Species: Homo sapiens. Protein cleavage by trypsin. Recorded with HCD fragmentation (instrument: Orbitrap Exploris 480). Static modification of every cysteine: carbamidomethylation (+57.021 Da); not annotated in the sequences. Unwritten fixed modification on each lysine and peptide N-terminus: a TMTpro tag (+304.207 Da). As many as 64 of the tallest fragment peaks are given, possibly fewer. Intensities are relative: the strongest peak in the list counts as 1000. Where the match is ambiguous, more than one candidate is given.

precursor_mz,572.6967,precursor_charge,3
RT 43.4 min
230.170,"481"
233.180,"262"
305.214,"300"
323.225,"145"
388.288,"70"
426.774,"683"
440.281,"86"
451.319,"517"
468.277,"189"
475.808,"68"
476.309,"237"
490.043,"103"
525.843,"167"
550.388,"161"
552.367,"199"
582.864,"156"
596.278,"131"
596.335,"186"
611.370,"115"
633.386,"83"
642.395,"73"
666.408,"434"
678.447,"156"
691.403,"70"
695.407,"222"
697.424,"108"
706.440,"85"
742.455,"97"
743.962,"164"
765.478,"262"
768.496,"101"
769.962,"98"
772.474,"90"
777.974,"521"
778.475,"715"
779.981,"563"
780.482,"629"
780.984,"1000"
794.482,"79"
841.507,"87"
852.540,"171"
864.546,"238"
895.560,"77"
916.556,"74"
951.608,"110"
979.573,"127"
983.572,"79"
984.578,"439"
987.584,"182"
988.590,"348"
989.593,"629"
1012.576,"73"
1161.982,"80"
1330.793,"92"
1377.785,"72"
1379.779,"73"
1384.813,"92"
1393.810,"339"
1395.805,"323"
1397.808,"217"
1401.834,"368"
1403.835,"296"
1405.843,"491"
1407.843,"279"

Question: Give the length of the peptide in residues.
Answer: A total of 7 residues.

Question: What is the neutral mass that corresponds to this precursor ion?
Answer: The calculation (m/z − 1.00728) × 3 returns 1715.068 Da.

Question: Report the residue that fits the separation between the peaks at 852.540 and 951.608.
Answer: The residue mass of valine (V) is 99.068, which matches the gap of 99.068.

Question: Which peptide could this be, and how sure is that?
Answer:
* KDVVNTK [0.99]

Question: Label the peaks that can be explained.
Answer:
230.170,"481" [?]
233.180,"262" [?]
305.214,"300" [intact tag]
323.225,"145" [?]
388.288,"70" [?]
426.774,"683" [b2++]
440.281,"86" [?]
451.319,"517" [y1]
468.277,"189" [?]
475.808,"68" [?]
476.309,"237" [b3++]
490.043,"103" [?]
525.843,"167" [b4++]
550.388,"161" [?]
552.367,"199" [y2]
582.864,"156" [b5++]
596.278,"131" [?]
596.335,"186" [?]
611.370,"115" [?]
633.386,"83" [b6++]
642.395,"73" [?]
666.408,"434" [y3]
678.447,"156" [?]
691.403,"70" [?]
695.407,"222" [?]
697.424,"108" [?]
706.440,"85" [?]
742.455,"97" [?]
743.962,"164" [?]
765.478,"262" [y4]
768.496,"101" [?]
769.962,"98" [?]
772.474,"90" [?]
777.974,"521" [?]
778.475,"715" [?]
779.981,"563" [?]
780.482,"629" [?]
780.984,"1000" [?]
794.482,"79" [?]
841.507,"87" [?]
852.540,"171" [b2]
864.546,"238" [y5]
895.560,"77" [?]
916.556,"74" [?]
951.608,"110" [b3]
979.573,"127" [y6]
983.572,"79" [?]
984.578,"439" [?]
987.584,"182" [?]
988.590,"348" [?]
989.593,"629" [?]
1012.576,"73" [?]
1161.982,"80" [?]
1330.793,"92" [?]
1377.785,"72" [?]
1379.779,"73" [?]
1384.813,"92" [?]
1393.810,"339" [?]
1395.805,"323" [?]
1397.808,"217" [?]
1401.834,"368" [?]
1403.835,"296" [?]
1405.843,"491" [?]
1407.843,"279" [?]

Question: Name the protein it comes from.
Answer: Tetranectin (CLEC3B, P05452), residues 36 to 42.